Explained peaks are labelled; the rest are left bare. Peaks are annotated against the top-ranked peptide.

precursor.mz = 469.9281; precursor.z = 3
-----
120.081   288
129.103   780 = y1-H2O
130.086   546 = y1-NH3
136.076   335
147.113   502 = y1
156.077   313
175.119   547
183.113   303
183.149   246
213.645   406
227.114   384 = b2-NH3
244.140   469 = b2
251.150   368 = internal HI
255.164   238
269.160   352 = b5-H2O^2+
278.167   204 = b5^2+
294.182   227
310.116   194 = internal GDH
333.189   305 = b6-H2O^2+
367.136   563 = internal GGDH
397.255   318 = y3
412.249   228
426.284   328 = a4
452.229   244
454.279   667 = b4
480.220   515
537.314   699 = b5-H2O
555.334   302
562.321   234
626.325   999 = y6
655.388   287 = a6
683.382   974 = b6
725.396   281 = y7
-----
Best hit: SRPLTQVGGDHIK, 99%
Molecular formula: C60H102N20O19; Calculated mass: 1406.7630 Da; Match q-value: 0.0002; Source protein: Filamin-B (Flnb, Q80X90); Measured neutral mass: 1406.762 Da; Termini: one end was not made by the enzyme

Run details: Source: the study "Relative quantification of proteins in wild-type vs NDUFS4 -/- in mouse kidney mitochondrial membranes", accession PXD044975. The biological source of the sample is Mus musculus. Conditions of this sample: material: kidney mitochondrial membranes; genotype: Ndufs4 knockout (-/-); health: Leigh syndrome model; time: age 4-5 weeks. Digestion enzyme: trypsin. Fragmentation was carried out by HCD, with Q Exactive HF as the instrument.